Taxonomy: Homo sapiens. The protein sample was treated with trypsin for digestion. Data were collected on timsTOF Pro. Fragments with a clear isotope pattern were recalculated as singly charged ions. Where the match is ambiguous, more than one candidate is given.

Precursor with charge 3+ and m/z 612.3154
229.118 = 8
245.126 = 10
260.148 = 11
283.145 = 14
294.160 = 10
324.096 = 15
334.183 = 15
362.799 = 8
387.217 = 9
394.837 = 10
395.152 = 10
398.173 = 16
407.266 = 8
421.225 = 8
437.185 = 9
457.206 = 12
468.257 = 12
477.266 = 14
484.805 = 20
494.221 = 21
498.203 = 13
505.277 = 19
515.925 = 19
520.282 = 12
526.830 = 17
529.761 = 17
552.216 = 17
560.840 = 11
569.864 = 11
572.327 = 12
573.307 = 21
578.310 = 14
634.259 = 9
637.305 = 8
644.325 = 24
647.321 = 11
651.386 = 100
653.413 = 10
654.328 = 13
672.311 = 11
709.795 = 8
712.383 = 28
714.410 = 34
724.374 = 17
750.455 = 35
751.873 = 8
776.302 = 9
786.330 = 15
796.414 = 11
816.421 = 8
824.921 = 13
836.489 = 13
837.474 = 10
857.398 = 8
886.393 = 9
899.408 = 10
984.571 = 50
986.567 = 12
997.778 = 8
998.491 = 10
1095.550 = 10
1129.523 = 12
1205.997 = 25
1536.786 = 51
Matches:
  WLDIYC[Carbamidomethyl]PHVPFIFK (confidence 0.90)
Modified residues: carbamidomethylation on C6
Formula: C92H127N19O19S
Calculated mass: 1833.9276 Da
Error: -1.8 ppm
Matched intensity: 31%
Protein match: UDP-GlcNAc:betaGal beta-1,3-N-acetylglucosaminyltransferase 7 (B3GNT7, Q8NFL0)
Precursor neutral mass: 1833.924 Da
Fragment ions: internal C[Carbamidomethyl]PH at 395.15 | y3 at 407.27 | internal IYC[Carbamidomethyl] at 437.19 | internal C[Carbamidomethyl]PHV at 494.22 | internal PFIF at 505.28 | internal DIYC[Carbamidomethyl] at 552.22 | internal PHVPF at 578.31 | y5 at 651.39 | y10^2 at 654.33 | y6 at 750.46 | y13-NH3^2 at 816.42 | y13^2 at 824.92 | y8 at 984.57